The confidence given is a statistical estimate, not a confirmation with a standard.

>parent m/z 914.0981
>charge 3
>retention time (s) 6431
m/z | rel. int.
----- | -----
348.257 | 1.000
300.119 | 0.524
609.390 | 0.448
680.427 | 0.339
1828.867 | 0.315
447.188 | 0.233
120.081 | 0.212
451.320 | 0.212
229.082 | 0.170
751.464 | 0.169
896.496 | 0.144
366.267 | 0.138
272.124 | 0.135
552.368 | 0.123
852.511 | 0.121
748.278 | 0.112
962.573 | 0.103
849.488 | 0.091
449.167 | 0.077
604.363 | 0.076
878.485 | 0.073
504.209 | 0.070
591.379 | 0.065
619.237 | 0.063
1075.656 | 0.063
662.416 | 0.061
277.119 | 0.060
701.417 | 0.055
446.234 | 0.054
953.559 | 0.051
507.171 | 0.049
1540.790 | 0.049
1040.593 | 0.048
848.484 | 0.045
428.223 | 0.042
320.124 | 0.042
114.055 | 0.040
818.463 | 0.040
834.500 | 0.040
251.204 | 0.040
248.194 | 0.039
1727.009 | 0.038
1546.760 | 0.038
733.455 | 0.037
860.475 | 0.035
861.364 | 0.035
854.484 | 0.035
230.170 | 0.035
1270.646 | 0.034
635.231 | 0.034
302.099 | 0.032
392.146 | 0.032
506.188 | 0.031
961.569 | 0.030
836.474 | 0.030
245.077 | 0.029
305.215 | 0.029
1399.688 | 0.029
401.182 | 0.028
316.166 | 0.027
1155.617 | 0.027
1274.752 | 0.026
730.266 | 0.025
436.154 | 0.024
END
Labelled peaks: 451.32 y1 +K(tmtpro), 552.37 y2 +T, 609.39 y3 +G, 680.43 y4 +A, 751.46 y5 +A, 852.51 y6 +T, 953.56 y7 +T, 1040.59 y8 +S, 1155.62 y9 +D, 1270.65 y10 +D, 1399.69 y11 +E, 1546.76 y12 +F, 114.06 b1 +(ac)-A, 229.08 b2 +D, 300.12 b3 +A, 447.19 b4 +F, 504.21 b5 +G, 619.24 b6 +D, 748.28 b7 +E, 861.36 b8 +L, 591.38 y3-18, 662.42 y4-18, 733.46 y5-18, 834.50 y6-18, 730.27 b7-18, 272.12 a3, 245.08 int. DE, 277.12 int. FE, 302.10 int. GDE, 320.12 int. FGD, 392.15 int. FED, 449.17 int. FGDE, 507.17 int. FEDD, 120.08 imm. F, 305.22 cleaved tag
Assignment: (ac)-ADAFGDELFSVFEDDSTTAAGTK(tmtpro)
Probability: 99%
Modified residues: acetylation on the N-terminus and a TMTpro tag on K23; Elemental formula: C114[13C]7H179N25[15N]2O45; Error: +0.0 ppm; Intensity explained: 58%; Protein: Exosome RNA helicase MTR4 (Mtrex, A0A8I5ZXU0); Location: 2-24; Protein's organism: Rattus norvegicus; Residues whose order the peaks leave open: F9-V11

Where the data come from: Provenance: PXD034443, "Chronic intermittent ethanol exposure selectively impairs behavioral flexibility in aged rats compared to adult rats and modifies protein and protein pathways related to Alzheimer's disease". Material from Rattus norvegicus was analysed. Experimental condition: material: hippocampus; time: young adult (8 weeks old at start); tmt mix: ethanol gavage and water gavage rats; fraction: 11. The digest was prepared with trypsin. Note that the instrument was Q Exactive HF.